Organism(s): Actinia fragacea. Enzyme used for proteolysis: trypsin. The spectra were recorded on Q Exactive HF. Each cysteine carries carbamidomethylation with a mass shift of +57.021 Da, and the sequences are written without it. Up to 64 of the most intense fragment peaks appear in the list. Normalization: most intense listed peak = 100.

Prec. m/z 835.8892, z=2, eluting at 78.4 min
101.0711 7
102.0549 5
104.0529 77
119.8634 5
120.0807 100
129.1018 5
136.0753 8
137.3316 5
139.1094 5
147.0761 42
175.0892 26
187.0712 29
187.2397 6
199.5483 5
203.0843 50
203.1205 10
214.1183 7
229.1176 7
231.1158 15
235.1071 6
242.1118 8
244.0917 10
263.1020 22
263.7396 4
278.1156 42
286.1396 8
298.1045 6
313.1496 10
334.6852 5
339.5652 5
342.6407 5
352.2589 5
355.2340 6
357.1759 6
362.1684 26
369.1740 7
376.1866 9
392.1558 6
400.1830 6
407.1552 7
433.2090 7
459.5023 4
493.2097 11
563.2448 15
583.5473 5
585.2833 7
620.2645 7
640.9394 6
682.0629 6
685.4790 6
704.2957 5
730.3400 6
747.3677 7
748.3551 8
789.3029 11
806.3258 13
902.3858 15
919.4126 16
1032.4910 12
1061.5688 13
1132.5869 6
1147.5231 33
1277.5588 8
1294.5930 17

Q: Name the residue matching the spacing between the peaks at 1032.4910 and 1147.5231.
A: The distance between the peaks is 115.0321, which fits the residue mass of aspartate (D), 115.0269.

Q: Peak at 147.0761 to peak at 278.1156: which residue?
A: Peak-to-peak difference 131.0395; matches methionine (M), residue mass 131.0405.

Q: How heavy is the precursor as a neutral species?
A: Neutral mass: 1669.764 Da; formula: (m/z − 1.00728) × 2.

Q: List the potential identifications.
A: GEVNYNELIDFVMAG (confidence 99%)

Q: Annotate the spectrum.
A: 102.0549: imm. E, 104.0529: imm. M, 120.0807: imm. F, 136.0753: imm. Y, 147.0761: y2+, 175.0892: int MA-CO, 187.0712: b2+, 203.0843: int MA, 203.1205: int VM-CO, 214.1183: int VN, 229.1176: int EV, 231.1158: int VM, 235.1071: int DF-CO, 244.0917: int NE, 263.1020: int DF, 278.1156: y3+, 286.1396: b3+, 357.1759: int NEL, 362.1684: int DFV, 376.1866: int IDF, 392.1558: int NYN, 400.1830: b4+, 407.1552: int YNE, 493.2097: int DFVM, 563.2448: b5+, 789.3029: b7-NH3+, 806.3258: b7+, 902.3858: b8-NH3+, 919.4126: b8+, 1032.4910: b9+, 1147.5231: b10+, 1277.5588: b11-NH3+, 1294.5930: b11+

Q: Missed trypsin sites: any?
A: It has none.

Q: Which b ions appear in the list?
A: b2, b3, b4, b5, b7, b8, b9, b10 and b11.

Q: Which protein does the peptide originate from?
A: Myosin-2 essential light chain-like (LOC116306524, A0A6P8J4P7, Actinia tenebrosa), residues 134 to 148.

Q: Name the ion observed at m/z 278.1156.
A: For m/z 278.1156, the assignment is y3+: the last 3 residues (MAG), charge 1+.